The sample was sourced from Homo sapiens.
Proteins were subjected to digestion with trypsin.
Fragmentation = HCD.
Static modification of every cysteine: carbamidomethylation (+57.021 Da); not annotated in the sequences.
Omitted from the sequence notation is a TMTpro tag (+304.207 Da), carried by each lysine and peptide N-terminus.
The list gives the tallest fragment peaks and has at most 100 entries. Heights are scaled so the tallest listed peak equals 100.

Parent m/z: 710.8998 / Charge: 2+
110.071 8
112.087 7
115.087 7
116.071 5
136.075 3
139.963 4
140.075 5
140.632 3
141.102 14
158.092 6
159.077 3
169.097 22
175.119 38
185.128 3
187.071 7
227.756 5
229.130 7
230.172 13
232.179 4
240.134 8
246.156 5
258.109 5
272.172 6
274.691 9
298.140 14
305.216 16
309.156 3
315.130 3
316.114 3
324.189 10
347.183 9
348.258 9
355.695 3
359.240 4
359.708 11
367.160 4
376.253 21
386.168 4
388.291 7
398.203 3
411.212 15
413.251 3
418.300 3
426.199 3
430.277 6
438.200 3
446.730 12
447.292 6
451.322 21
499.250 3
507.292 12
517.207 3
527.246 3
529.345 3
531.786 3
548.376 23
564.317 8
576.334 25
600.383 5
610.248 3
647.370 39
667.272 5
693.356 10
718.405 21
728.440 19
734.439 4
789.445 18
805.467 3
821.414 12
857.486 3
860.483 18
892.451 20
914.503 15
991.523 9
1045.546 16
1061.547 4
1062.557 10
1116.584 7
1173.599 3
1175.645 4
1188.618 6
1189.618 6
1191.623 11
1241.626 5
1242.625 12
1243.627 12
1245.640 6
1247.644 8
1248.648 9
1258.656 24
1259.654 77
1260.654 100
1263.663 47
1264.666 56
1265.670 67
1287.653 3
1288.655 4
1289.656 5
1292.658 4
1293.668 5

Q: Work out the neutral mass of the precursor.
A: 1419.785 Da, obtained as 2 × (m/z − 1.00728).

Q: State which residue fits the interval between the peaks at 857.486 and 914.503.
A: Observed 57.017, residue mass 57.021, matched to glycine (G).

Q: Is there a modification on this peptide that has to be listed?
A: None to report.

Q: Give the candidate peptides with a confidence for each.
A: AMGEQAVALAR (secure)

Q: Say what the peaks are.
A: R-NH3 immonium at 112.087, y1-NH3 at 158.092, y1 at 175.119, y2-NH3 at 229.130, y2 at 246.156, whole tag at 305.216, internal GEQ at 315.130, a1 at 348.258, y3 at 359.240, b1 at 376.253, internal GEQA at 386.168, y4-NH3 at 413.251, y4 at 430.277, b2 at 507.292, y5 at 529.345, b3 at 564.317, y6 at 600.383, b4 at 693.356, y7 at 728.440, b5 at 821.414, y8 at 857.486, b6 at 892.451, y9 at 914.503, b7 at 991.523, y10 at 1045.546, b8 at 1062.557, b9 at 1175.645

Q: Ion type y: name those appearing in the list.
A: y1, y2, y3, y4, y5, y6, y7, y8, y9 and y10.